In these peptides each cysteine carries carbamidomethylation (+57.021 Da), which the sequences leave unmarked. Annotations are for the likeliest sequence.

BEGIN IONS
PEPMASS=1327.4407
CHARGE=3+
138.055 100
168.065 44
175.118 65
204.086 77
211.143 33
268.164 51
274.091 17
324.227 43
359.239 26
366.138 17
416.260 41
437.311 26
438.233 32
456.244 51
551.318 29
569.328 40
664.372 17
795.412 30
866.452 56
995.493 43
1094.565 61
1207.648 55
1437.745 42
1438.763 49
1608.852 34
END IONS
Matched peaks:
mz,ion
175.12,y_1
359.24,y_3
416.26,y_4
664.37,y_6
795.41,y_7
866.45,y_8
995.49,y_9
1094.57,y_10
1207.65,y_11
1437.75,y_13
268.16,b_3-H2O
456.24,b_5-H2O
569.33,b_6-H2O
211.14,internal LP
324.23,internal LPL
437.31,internal LPLL
Candidate sequences:
#1 ATISTLPLLISAGAVLGKVNLVQLAVMVLVEAMTFGAIR, fairly high
Error: +0.5 ppm | Intensity explained: 63% | Residues whose order the peaks leave open: A1-V26, M27-V28, T34-F35, A37-I38

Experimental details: This one is from Rattus norvegicus. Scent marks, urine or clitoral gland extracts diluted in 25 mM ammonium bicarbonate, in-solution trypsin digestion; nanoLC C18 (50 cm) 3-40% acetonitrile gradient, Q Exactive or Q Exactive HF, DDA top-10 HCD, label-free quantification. Conditions of this sample: method: nanoLC-MS/MS, data-dependent acquisition, label-free. Digested with trypsin.